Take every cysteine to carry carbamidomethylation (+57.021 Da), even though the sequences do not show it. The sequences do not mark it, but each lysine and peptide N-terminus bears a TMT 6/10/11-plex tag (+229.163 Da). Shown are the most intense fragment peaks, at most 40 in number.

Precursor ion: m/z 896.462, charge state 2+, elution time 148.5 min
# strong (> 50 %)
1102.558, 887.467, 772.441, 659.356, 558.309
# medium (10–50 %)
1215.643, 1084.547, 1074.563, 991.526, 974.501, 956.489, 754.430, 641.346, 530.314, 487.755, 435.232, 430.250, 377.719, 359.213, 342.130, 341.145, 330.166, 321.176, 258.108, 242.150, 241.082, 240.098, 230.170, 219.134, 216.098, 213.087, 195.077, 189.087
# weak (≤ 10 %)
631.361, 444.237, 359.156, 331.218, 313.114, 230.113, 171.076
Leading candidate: EAQTLDSQIQETSI
Estimated confidence: near certain
PTMs: only the fixed ones | Elemental formula: C72[13C]4H127N18[15N]O30 | Calculated monoisotopic mass: 1790.9101 Da | Explained intensity: 85% | Bond coverage: 10 of 13 | Source protein: Microtubule-associated protein 4 (MAP4, P27816) | Measured neutral mass: 1790.909 Da | Order taken from the database: Q10-T12, S13-I14
Fragment assignments:
m/z 219.134: y(2)
m/z 359.213: b(1)
m/z 430.250: b(2)
m/z 558.309: b(3)
m/z 659.356: b(4)
m/z 772.441: b(5)
m/z 887.467: b(6)
m/z 974.501: b(7)
m/z 1102.558: b(8)
m/z 1215.643: b(9)
m/z 641.346: b(4)-H2O
m/z 754.430: b(5)-H2O
m/z 956.489: b(7)-H2O
m/z 1084.547: b(8)-H2O
m/z 331.218: a(1)
m/z 530.314: a(3)
m/z 631.361: a(4)
m/z 1074.563: a(8)
m/z 171.076: TS-H2O internal
m/z 189.087: TS internal
m/z 216.098: SQ internal
m/z 230.113: QT internal
m/z 240.098: QE-H2O internal
m/z 242.150: QI internal
m/z 258.108: QE internal
m/z 330.166: TLD internal
m/z 341.145: QET-H2O internal
m/z 359.156: QET internal
m/z 230.170: intact tag

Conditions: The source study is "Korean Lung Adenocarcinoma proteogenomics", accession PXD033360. The specimen is from Homo sapiens. Peptides were generated by digestion with trypsin. Spectra from Q Exactive, fragmentation method HCD.